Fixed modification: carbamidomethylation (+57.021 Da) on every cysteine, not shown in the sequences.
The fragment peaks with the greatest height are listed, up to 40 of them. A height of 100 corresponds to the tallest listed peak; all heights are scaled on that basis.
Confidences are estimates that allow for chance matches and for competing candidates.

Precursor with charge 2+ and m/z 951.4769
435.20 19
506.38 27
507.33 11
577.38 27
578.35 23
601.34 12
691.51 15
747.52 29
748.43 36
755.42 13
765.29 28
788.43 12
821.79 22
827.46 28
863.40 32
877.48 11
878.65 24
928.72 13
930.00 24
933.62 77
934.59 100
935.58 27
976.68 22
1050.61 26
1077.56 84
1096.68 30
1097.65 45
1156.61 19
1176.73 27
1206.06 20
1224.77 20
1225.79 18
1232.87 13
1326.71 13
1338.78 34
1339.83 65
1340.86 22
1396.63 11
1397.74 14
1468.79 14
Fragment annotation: 506.38: y4, 577.38: y5, 747.52: y7, 933.62: y9, 1096.68: y10, 1224.77: y11, 1338.78: y12, 827.46: y15^2+, 1396.63: b13, 788.43: b7-H2O, 507.33: y4 isotope, 1225.79: y11 isotope
Best match: FTDSINQYGEGLAAFLR (99%)
Modified residues: none
Calculated mass: 1900.9319 Da
Explained intensity: 29%
Protein's organism: Bacillus subtilis

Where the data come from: Species sampled: Bacillus subtilis subsp. subtilis str. 168. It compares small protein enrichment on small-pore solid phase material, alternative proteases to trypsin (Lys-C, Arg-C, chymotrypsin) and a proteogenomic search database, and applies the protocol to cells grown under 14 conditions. Sample conditions: strain: 168 trp+; material: cells; extract: trypsin digest; method: LTQ Orbitrap Elite, CID. Proteolysis was carried out with trypsin. Fragmentation method: CID. Fragment m/z values are accurate only to about 0.5.